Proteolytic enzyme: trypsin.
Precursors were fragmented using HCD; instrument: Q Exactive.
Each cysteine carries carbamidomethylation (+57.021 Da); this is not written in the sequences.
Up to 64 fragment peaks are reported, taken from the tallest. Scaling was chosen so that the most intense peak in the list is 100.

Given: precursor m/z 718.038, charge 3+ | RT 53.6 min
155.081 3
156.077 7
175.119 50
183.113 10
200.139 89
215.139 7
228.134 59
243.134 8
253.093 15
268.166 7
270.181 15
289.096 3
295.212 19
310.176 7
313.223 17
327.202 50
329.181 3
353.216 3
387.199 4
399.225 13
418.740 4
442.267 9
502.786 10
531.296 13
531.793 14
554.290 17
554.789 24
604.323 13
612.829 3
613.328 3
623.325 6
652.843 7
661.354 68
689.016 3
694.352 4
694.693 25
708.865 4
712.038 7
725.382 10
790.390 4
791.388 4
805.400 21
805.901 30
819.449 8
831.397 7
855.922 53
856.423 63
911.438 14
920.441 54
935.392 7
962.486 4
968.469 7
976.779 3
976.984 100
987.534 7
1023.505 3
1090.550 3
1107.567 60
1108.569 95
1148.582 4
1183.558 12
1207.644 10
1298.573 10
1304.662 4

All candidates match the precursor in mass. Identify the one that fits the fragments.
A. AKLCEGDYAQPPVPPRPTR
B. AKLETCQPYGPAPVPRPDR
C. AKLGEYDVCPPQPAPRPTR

B, that is, AKLETCQPYGPAPVPRPDR. The b and y ions that match come to 5 for A, 16 for B and 5 for C.

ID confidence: near certain, 99%
Explained peaks:
- 155.081: internal GP
- 175.119: y1
- 183.113: b2-NH3
- 200.139: b2
- 215.139: internal LE-CO
- 243.134: internal LE
- 268.166: internal APV
- 289.096: internal CQ
- 295.212: b3-H2O
- 313.223: b3
- 387.199: y3
- 418.740: y7(2+)
- 442.267: b4
- 502.786: y9(2+)
- 531.296: y10(2+)
- 531.793: y10(2+) M+1
- 612.829: y11(2+)
- 613.328: y11(2+) M+1
- 623.325: y5-NH3
- 652.843: y12-NH3(2+)
- 661.354: y12(2+)
- 712.038: parent-H2O(3+)
- 725.382: y13(2+)
- 805.400: b15(2+)
- 805.901: b15(2+) M+1
- 819.449: y7-NH3
- 831.397: b7
- 855.922: y15(2+)
- 856.423: y15(2+) M+1
- 920.441: y16(2+)
- 968.469: y17-NH3(2+)
- 976.984: y17(2+)
- 987.534: y9-NH3
- 1304.662: y12-NH3